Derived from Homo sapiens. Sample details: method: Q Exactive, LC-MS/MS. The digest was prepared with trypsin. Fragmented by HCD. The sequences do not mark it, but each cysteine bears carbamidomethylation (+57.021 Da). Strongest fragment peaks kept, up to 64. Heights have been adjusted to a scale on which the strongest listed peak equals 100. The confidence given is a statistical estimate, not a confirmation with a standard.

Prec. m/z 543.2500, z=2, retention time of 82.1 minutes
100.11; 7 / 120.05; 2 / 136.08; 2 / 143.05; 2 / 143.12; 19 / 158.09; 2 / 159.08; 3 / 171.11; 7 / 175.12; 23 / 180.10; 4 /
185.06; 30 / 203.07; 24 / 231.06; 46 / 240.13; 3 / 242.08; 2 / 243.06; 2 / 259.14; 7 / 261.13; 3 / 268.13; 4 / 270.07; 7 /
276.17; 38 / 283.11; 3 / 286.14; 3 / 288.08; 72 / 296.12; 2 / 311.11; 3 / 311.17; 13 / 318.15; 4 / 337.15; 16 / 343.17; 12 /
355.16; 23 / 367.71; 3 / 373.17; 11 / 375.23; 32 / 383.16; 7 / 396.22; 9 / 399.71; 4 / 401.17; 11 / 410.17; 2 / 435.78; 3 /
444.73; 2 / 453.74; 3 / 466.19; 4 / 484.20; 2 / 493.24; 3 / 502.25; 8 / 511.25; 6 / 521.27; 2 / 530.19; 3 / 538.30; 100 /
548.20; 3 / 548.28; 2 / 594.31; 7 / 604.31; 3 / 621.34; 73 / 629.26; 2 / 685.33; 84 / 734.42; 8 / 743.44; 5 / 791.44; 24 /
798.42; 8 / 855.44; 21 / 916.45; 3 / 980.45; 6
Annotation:
175.12  y(1) +R
276.17  y(2) +T
375.23  y(3) +V
538.30  y(4) +Y
685.33  y(5) +M[Oxidation]
343.17  y(5)^2
798.42  y(6) +L
399.71  y(6)^2
855.44  y(7) +G
231.06  b(2) +DD
288.08  b(3) +G
401.17  b(4) +L
548.20  b(5) +M[Oxidation]
158.09  y(1)-NH3
259.14  y(2)-NH3
521.27  y(4)-NH3
621.34  y(5)-CH4SO
311.17  y(5)-CH4SO^2
734.42  y(6)-CH4SO
367.71  y(6)-CH4SO^2
791.44  y(7)-CH4SO
270.07  b(3)-H2O
383.16  b(4)-H2O
484.20  b(5)-CH4SO
530.19  b(5)-H2O
203.07  a(2)
373.17  a(4)
511.25  precursor-CH4SO^2
143.12  internal-GL-CO
171.11  internal-GL
261.13  internal-LM[Oxidation]
283.11  internal-M[Oxidation]Y-CO
286.14  internal-DGL
311.11  internal-M[Oxidation]Y
318.15  internal-GLM[Oxidation]
410.17  internal-M[Oxidation]YV
136.08  imm Y
Top candidate: DDGLM[Oxidation]YVTR
Probability: 0.99
Modified residues: oxidation on M5; Theoretical neutral mass: 1084.4859 Da; Cleavages seen: 7 of 8; Precursor neutral mass: 1084.485 Da